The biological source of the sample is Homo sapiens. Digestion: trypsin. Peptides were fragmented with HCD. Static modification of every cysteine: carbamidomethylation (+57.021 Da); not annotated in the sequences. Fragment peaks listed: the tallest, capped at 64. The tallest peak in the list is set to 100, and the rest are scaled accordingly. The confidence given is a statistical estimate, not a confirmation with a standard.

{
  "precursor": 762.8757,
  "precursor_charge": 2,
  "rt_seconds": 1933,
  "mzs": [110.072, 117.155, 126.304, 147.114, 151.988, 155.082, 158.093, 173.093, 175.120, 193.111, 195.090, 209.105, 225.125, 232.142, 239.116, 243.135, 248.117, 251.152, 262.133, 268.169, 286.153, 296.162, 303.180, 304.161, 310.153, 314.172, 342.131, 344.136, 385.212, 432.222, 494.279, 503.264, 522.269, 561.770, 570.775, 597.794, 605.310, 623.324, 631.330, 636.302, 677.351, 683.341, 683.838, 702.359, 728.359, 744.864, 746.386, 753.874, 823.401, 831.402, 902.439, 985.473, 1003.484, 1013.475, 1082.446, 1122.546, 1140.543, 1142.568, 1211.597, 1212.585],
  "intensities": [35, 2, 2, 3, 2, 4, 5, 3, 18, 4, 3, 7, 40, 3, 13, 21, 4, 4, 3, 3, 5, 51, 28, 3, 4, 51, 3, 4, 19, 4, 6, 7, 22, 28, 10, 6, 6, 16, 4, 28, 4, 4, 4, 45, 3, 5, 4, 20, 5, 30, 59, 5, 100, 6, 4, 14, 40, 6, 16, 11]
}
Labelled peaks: {"175.120": "y1", "232.142": "y2", "303.180": "y3", "432.222": "y4", "503.264": "y5", "631.330": "y6", "702.359": "y7", "831.402": "y8", "902.439": "y9", "1003.484": "y10", "1140.543": "y11", "570.775": "y11^2", "1211.597": "y12", "243.135": "b2", "314.172": "b3", "385.212": "b4", "522.269": "b5", "623.324": "b6", "823.401": "b8", "158.093": "y1-NH3", "286.153": "y3-NH3", "985.473": "y10-H2O", "1122.546": "y11-H2O", "561.770": "y11-H2O^2", "597.794": "y12-NH3^2", "683.341": "y14-H2O^2", "683.838": "y14-NH3^2", "225.125": "b2-H2O", "296.162": "b3-H2O", "605.310": "b6-H2O", "494.279": "a5", "753.874": "prec-H2O^2", "155.082": "internal-TA-H2O", "173.093": "internal-TA", "209.105": "internal-AH", "239.116": "internal-HT", "310.153": "internal-AHT", "110.072": "immonium H"}
Putative peptide: (+42.01)-VTAAHTAEAQAEAGR
Chance of being right: 99%
Mods: acetylation on the N-terminus; Formula: C62H101N21O24; Theoretical neutral mass: 1523.7328 Da; Taxon: Homo sapiens; Neutral mass: 1523.737 Da; Residues whose order the peaks leave open: V1-T2